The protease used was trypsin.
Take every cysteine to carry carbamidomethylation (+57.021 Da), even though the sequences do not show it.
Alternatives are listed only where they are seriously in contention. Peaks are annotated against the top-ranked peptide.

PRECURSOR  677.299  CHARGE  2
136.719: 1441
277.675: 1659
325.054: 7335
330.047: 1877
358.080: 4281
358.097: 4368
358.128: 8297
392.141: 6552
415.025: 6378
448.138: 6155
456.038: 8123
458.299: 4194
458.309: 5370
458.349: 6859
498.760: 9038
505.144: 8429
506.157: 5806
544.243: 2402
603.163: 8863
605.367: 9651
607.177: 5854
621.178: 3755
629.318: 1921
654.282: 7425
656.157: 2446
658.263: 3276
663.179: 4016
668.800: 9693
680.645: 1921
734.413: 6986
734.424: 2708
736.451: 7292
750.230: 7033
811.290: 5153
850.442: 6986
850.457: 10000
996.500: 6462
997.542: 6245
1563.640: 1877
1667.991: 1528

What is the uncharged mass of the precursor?
Result 1352.583 Da; calc: (m/z − 1.00728) × 2.

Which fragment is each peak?
358.080 [b3], 392.141 [int FDE], 458.309 [y4], 498.760 [y8(2+)], 505.144 [b4], 605.367 [y5], 734.424 [y6], 996.500 [y8]

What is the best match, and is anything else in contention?
GGY(+79.97)FDEFGIIR - 99%

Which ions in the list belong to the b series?
b3 and b4.

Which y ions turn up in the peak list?
y4, y5, y6 and y8.

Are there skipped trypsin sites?
Zero.

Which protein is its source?
Glucose-6-phosphate 1-dehydrogenase (G6PD, P11413), residues 247 to 257.